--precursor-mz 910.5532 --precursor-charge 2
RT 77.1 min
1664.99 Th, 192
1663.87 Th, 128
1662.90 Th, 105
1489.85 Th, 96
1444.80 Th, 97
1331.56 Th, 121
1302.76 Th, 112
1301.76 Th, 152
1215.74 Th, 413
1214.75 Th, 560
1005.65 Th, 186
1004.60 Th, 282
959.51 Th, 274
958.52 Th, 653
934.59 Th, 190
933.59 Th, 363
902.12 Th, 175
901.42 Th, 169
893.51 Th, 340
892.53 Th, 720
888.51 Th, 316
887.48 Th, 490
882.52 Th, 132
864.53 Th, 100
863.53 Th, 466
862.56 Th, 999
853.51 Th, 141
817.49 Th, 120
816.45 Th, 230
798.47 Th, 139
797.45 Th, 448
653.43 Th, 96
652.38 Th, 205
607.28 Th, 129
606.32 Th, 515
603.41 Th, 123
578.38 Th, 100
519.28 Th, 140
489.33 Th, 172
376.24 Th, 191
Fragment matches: 376.24 (y(1)); 489.33 (y(2)); 519.28 (b(3)); 578.38 (a(4)); 606.32 (b(4)); 607.28 (b(4) isotope); 652.38 (y(3)); 653.43 (y(3) isotope); 816.45 (b(6)); 817.49 (b(6) isotope); 862.56 (y(5)); 863.53 (y(5) isotope); 887.48 (b(7)); 888.51 (b(7) isotope); 901.42 (parent-H2O++); 933.59 (y(6)); 934.59 (y(6) isotope); 958.52 (b(8)); 959.51 (b(8) isotope); 1004.60 (y(7)); 1005.65 (y(7) isotope); 1214.75 (y(9)); 1215.74 (y(9) isotope); 1301.76 (y(10)); 1302.76 (y(10) isotope); 1444.80 (b(12)); 1489.85 (y(12))
Hits:
1. [TMT6plex]-TSTSPIAAPLYLK[TMT6plex]: near certain
Mods: a TMT 6/10/11-plex tag on the N-terminus and a TMT 6/10/11-plex tag on K13
Matched intensity: 73%
Bonds covered: 9 of 12

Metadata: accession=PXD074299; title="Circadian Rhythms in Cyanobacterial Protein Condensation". The biological material was derived from Synechococcus elongatus PCC 7942 = FACHB-805. Sample details: strain: PCC 7942; time: dusk; extract: soluble supernatant fraction. Peptides were generated by digestion with trypsin. MS instrument: Orbitrap Fusion Lumos | fragmentation: CID. Low-resolution MS/MS; allow 0.5 m/z on fragment masses.